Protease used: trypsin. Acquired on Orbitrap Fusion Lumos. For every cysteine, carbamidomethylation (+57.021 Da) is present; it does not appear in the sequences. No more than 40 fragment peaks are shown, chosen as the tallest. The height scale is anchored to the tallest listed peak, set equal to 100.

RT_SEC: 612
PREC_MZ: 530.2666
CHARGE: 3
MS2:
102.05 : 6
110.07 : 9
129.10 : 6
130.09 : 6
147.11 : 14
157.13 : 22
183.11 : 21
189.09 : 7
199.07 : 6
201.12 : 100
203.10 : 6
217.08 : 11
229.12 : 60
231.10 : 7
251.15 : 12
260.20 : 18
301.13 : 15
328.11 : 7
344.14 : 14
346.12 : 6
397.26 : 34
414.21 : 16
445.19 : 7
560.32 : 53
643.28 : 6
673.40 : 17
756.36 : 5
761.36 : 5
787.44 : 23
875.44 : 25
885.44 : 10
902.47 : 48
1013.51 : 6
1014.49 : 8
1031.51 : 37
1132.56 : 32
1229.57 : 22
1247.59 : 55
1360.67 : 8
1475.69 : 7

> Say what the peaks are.
147.11 -> y1 | 260.20 -> y2 | 397.26 -> y3 | 560.32 -> y4 | 673.40 -> y5 | 787.44 -> y6 | 902.47 -> y7 | 1031.51 -> y8 | 1132.56 -> y9 | 1247.59 -> y10 | 1360.67 -> y11 | 1475.69 -> y12 | 229.12 -> b2 | 129.10 -> y1-H2O | 130.09 -> y1-NH3 | 1013.51 -> y8-H2O | 1014.49 -> y8-NH3 | 1229.57 -> y10-H2O | 201.12 -> a2 | 189.09 -> internal-DT-CO | 199.07 -> internal-DT-H2O | 203.10 -> internal-TE-CO | 217.08 -> internal-DT | 231.10 -> internal-TE | 251.15 -> internal-HL | 301.13 -> internal-YH | 328.11 -> internal-DTE-H2O | 344.14 -> internal-DLD | 346.12 -> internal-DTE | 414.21 -> internal-IYH | 445.19 -> internal-DLDT | 102.05 -> imm. E | 110.07 -> imm. H

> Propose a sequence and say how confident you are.
* IDLDTEDNIYHLK: very high, 99%

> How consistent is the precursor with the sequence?
The mass error is -0.1 ppm, as the calculated m/z is 530.2666.